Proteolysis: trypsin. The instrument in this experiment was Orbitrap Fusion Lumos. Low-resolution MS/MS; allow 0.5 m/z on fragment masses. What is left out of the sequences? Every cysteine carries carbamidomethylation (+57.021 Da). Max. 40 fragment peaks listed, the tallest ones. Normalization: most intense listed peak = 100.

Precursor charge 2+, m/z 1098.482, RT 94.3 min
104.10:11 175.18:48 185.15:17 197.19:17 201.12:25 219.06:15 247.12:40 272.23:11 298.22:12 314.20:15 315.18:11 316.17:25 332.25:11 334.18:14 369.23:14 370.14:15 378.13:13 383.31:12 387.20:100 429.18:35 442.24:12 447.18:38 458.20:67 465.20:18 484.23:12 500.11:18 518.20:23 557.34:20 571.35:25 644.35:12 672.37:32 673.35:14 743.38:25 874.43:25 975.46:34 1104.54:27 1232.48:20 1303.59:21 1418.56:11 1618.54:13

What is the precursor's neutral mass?
The neutral mass is 2194.949 Da, from (m/z − 1.00728) × 2.

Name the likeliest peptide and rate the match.
MDMSLAEDAQETMATLAPDR
ID confidence: 0.99

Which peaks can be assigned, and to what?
{"387.20": "y3", "458.20": "y4", "175.18": "y1", "247.12": "b2", "447.18": "b4-H2O", "975.46": "y9", "672.37": "y6", "1104.54": "y10", "743.38": "y7", "571.35": "y5", "874.43": "y8", "1303.59": "y12", "1232.48": "y11", "465.20": "b4", "219.06": "a2", "370.14": "y3-NH3", "369.23": "y3-H2O", "673.35": "y6 iso1", "378.13": "b3", "1418.56": "y13", "272.23": "y2-H2O"}

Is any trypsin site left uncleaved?
It has none.

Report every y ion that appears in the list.
y1, y3, y4, y5, y6, y7, y8, y9, y10, y11, y12 and y13.

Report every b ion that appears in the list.
b2, b3 and b4.

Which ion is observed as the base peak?
The ion at m/z 387.20 is y3, corresponding to the last 3 residues (PDR), charge 1+.